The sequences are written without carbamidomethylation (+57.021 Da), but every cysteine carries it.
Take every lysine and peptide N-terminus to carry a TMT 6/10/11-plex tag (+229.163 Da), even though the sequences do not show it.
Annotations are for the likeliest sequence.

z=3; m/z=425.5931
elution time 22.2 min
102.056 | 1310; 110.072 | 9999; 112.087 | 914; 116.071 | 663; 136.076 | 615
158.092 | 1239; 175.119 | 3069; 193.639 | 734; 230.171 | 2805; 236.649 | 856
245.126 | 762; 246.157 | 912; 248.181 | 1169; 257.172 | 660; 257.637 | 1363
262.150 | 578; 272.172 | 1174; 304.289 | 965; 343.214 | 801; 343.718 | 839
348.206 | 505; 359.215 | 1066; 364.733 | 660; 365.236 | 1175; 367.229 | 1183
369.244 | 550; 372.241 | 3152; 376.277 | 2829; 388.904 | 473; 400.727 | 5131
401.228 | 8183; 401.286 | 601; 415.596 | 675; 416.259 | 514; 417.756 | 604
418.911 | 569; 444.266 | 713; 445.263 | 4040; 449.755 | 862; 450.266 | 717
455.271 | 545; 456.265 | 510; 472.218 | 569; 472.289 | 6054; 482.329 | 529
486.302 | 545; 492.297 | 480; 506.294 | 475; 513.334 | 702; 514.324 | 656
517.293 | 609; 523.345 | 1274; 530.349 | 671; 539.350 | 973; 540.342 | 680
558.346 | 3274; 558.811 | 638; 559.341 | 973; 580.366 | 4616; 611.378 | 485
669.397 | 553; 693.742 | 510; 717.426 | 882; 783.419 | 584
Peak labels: 110.072 H immonium; 230.171 whole tag; 348.206 b4^2+; 359.215 y4^2+; 376.277 y1; 445.263 b2; 523.345 y2; 530.349 a3; 558.346 b3; 580.366 y3; 717.426 y4
Call: NTIHGFK
Est. probability: 98%
Precursor error: +2.1 ppm | Neutral mass: 1273.757 Da | Order not shown by the fragments: N1-T2

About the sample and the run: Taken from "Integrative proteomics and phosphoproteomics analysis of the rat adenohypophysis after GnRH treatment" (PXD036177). Taxon: Rattus norvegicus. Sample conditions: material: adenohypophysis; multiplexed conditions: negative control and GnRH (gonadorelin) treated. The digest was prepared with trypsin. Peptides were fragmented with HCD and the spectra were recorded on Q Exactive HF.